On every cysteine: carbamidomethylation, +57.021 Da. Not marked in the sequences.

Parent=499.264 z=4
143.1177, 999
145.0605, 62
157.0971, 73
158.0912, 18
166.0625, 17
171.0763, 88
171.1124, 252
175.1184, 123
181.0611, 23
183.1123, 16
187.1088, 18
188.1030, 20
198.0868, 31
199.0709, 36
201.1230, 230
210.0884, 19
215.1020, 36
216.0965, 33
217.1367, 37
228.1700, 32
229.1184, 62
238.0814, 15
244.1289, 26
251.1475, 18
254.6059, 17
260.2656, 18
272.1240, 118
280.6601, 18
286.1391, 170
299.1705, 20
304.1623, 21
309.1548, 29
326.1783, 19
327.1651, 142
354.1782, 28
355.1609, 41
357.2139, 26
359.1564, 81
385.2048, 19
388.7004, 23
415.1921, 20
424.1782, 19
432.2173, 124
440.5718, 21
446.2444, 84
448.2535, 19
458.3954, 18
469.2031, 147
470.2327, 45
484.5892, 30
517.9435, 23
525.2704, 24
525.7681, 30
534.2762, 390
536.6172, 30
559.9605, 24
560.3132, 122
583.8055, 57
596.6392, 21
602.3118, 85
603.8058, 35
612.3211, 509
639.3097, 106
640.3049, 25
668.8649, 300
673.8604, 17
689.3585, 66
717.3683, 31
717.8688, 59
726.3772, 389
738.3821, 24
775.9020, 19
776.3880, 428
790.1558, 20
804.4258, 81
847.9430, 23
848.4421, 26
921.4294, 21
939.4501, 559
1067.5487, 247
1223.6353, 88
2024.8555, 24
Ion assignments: 143.1177 (a2), 145.0605 (int(SG)), 157.0971 (int(GV)), 158.0912 (y1-17), 171.1124 (b2), 175.1184 (y1), 187.1088 (int(VD-28)), 188.1030 (int(QS-28)), 198.0868 (int(QS-18)), 201.1230 (int(DI-28)), 215.1020 (int(VD)), 216.0965 (int(QS)), 228.1700 (int(VK)), 229.1184 (int(DI)), 244.1289 (int(SGV)), 272.1240 (int(GVD)), 280.6601 (y4(2+)), 286.1391 (int(DIG)), 299.1705 (b3), 304.1623 (y2), 359.1564 (int(SGVD)), 385.2048 (int(GVDI)), 388.7004 (y6(2+)), 415.1921 (y3-17), 432.2173 (y3), 446.2444 (y11(3+)), 448.2535 (int(GVKY)), 470.2327 (y7(2+)), 484.5892 (y12(3+)), 525.2704 (b6-17), 525.7681 (y8-17(2+)), 534.2762 (y8(2+)), 536.6172 (y14(3+)), 560.3132 (y4), 583.8055 (y9(2+)), 603.8058 (y10-17(2+)), 612.3211 (y10(2+)), 639.3097 (b7-18), 668.8649 (y11(2+)), 689.3585 (y5), 717.3683 (b14(2+)), 717.8688 (y12-17(2+)), 726.3772 (y12(2+)), 775.9020 (y13(2+)), 776.3880 (y6), 804.4258 (y14(2+)), 847.9430 (y15(2+)), 848.4421 (y15(2+) M+1), 921.4294 (y7-18), 939.4501 (y7), 1067.5487 (y8), 1223.6353 (y10)
Proposed peptide: GLQSGVDIGVKYSEKQER as its M+1 isotope
Match confidence: 0.90
Competing matches: none
Modified residues: none; Chemical formula: C85H141N25O30; Calculated monoisotopic mass: 1992.0276 Da; Intensity explained: 86%; Protein: Calponin-2 (CNN2, Q99439); Location: 135-152; Protein's organism: Homo sapiens; Residues whose order the peaks leave open: G1-L2

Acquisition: Source species: Homo sapiens. Proteomic study of a single rheumatoid arthritis patient with inadequate response to DMARDs, sampled before and after 4 months of IL6 receptor inhibition with tocilizumab. Five leukocyte populations (CD14, CD4, CD8, CD19, CD56) were isolated by positive enrichment and profiled, with three replicate runs per population and time point. Leukocyte subsets isolated from blood by positive magnetic enrichment of CD14, CD4, CD8, CD19 and CD56; quantitative proteome analysis by LC-MS/MS on a Q Exactive. The sample: clinical group: rheumatoid arthritis; material: CD4+ T cells; treatment: tocilizumab; time: 4 months; method: LC-MS/MS Q Exactive. The protein sample was treated with trypsin for digestion. Ion dissociation was performed by HCD.